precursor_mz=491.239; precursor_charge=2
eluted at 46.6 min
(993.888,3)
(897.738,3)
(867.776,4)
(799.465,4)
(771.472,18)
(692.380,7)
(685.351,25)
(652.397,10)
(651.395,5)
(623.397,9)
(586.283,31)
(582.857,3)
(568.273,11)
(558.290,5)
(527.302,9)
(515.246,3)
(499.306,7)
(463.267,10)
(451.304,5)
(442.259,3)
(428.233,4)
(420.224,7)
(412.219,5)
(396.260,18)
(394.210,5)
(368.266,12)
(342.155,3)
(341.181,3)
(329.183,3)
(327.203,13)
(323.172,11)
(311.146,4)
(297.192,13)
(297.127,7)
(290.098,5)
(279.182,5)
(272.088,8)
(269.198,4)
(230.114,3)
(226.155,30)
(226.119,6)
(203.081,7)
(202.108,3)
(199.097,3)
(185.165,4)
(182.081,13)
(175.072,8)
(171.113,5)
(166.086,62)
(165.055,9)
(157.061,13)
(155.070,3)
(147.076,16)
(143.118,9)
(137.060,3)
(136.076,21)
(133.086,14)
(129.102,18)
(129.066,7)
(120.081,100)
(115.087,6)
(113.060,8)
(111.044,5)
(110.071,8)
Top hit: SSDPKAVMF
Probability: 99%
Molecular formula: C43H68N10O14S | Theoretical neutral mass: 980.4637 Da | Explained intensity: 57% | Organism: Homo sapiens | Precursor neutral mass: 980.463 Da
Fragment annotation: {"y1 +F": 166.09, "y2 +M": 297.13, "y6": 692.38, "b2 +SS": 175.07, "b3 +D": 290.10, "b5 +PK": 515.25, "b6 +A": 586.28, "b7 +V": 685.35, "b2-H2O": 157.06, "b3-H2O": 272.09, "b6-H2O": 568.27, "a2": 147.08, "a6": 558.29, "internal AV-CO": 143.12, "internal AV": 171.11, "internal PK": 226.16, "internal PKA": 297.19, "internal DPK": 341.18, "internal PKAV": 396.26, "internal DPKA": 412.22, "internal PKAVM": 527.30, "immonium F": 120.08}

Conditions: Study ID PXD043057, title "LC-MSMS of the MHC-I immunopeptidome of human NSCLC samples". The sample was obtained from Homo sapiens. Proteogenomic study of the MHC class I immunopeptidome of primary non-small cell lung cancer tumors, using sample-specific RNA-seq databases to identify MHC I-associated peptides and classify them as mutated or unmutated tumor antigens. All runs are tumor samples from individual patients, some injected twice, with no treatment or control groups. Recorded for this sample: material: lung tumor tissue; clinical group: non-small cell lung carcinoma; extract: MHC class I immunoprecipitation (W6/32), eluted peptides. No protease was used to prepare these peptides. MS/MS acquired on orbitrap.